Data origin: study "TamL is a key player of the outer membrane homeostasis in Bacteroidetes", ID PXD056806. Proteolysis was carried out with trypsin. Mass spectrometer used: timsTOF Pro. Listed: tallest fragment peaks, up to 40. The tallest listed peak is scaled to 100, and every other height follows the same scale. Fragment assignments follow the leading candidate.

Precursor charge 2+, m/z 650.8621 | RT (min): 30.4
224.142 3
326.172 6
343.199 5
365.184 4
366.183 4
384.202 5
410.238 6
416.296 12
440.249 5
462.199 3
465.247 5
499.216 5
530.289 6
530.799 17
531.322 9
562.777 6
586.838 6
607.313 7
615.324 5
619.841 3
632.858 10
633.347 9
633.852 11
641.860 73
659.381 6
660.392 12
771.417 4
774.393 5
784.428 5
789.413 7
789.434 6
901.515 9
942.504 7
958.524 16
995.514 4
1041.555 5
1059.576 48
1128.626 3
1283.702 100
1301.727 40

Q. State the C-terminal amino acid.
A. R, arginine.

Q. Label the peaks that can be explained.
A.
b2-18	224.142
b3-17	326.172
b3	343.199
y3	416.296
y9(2+)	530.289
y4	531.322
y10(2+)	586.838
precursor-18(2+)	641.860
y5	659.381
y7	901.515
y8	958.524
b9-18	995.514
y9-18	1041.555
y9	1059.576

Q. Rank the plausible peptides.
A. QLTGLEQDKLR
P(correct): 99%
Next best: none found